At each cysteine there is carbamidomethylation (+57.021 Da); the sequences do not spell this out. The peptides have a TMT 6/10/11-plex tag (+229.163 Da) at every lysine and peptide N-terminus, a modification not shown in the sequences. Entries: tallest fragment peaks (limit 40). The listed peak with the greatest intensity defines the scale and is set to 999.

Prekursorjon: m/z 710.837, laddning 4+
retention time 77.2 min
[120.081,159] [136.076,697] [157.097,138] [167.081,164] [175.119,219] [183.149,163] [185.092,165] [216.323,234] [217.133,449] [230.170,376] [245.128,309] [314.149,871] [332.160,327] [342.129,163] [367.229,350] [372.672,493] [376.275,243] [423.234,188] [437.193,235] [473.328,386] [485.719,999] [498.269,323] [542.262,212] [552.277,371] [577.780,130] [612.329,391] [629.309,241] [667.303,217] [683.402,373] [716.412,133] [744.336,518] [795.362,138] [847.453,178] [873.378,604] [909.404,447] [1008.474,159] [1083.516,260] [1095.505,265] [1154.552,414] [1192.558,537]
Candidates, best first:
1. HMMDEPLAPFSYPSVNQDEFTR | confident, 99%
Measured neutral mass: 2839.319 Da
Peak identities:
ion	m/z
b6^2	485.719
internal PFS-18	314.149
Imm-Y	136.076
b5	873.378
y10	1192.558
b4	744.336
b4^2	372.672
internal PF-28	217.133
y7	909.404
b8	1154.552
whole tag	230.170
y4	552.277
b1	367.229
internal PFS	332.160
b2	498.269
internal PF	245.128
y9	1095.505
b7	1083.516
b3	629.309
b5^2	437.193
y1	175.119
y5	667.303
b7^2	542.262
y3	423.234
internal PS	185.092
internal PS-18	167.081
internal DEP	342.129
Imm-F	120.081
y8	1008.474
internal PS-28	157.097
y6	795.362
b8^2	577.780

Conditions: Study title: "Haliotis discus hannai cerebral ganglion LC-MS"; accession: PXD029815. Source organism: Haliotis discus hannai. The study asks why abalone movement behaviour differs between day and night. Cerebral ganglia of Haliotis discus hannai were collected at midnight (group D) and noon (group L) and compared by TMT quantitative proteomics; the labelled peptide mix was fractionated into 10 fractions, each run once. Sample details: run type: fraction series; material: cerebral ganglion; time of day: 00:00 (group D) and 12:00 (group L) mixed in TMT set. Proteolytic enzyme: trypsin. Acquired on LTQ FT with HCD.